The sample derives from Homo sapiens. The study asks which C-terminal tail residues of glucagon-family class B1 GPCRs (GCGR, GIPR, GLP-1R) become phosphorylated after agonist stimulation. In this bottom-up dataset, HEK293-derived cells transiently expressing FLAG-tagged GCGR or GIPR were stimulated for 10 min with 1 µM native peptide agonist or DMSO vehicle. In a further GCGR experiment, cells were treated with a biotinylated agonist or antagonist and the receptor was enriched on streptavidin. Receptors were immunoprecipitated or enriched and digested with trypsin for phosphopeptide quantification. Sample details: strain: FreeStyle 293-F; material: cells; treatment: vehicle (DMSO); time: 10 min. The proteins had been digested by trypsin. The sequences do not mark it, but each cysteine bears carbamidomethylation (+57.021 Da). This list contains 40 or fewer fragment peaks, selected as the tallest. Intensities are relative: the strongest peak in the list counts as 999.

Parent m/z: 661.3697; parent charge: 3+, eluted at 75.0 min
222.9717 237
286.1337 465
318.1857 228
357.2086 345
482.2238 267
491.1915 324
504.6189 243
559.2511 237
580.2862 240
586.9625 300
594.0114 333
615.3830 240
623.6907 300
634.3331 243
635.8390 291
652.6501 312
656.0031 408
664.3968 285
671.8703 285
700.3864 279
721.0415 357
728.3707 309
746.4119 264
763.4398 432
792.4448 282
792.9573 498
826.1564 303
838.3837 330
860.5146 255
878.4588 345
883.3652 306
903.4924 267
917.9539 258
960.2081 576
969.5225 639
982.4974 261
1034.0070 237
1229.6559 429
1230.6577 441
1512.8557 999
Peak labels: y13+ 1512.86; y10+ iso1 1230.66; y10+ 1229.66; y11++ 671.87; y14++ 792.44; y12++ 700.39
Rank 1: DAVIALGIFLIESDLQHK
Probability: 90%
Modifications: none | Elemental formula: C91H148N22O27 | Neutral mass: 1981.087 Da | Order taken from the database: D1-I4, F9-K18